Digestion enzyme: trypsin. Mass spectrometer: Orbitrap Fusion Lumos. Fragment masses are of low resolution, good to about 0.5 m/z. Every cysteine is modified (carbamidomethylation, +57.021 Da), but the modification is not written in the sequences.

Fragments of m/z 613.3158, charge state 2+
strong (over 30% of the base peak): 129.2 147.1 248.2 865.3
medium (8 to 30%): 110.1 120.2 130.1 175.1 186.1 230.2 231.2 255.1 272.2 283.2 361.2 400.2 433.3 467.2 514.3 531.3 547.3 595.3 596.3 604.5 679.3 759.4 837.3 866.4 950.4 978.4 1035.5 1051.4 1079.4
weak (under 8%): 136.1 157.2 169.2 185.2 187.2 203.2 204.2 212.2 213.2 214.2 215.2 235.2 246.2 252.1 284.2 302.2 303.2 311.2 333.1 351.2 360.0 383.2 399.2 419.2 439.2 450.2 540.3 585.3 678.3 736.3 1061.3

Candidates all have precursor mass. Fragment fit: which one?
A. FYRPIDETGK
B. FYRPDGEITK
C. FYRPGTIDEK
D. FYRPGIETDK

Answer B: FYRPDGEITK. b and y ions matched to peaks: 7 for A, 14 for B, 9 for C and 7 for D.

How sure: 0.98
What each peak is: 129.2 (y1-H2O); 136.1 (immonium Y); 147.1 (y1); 230.2 (y2-H2O); 248.2 (y2); 283.2 (a2); 311.2 (b2); 361.2 (y3); 433.3 (b7++); 439.2 (a3); 450.2 (b3-NH3); 467.2 (b3); 547.3 (y5); 604.5 (prec-H2O++); 679.3 (b5); 736.3 (b6); 759.4 (y7); 837.3 (a7); 865.3 (b7); 866.4 (b7 isotope); 978.4 (b8); 1051.4 (a9); 1079.4 (b9)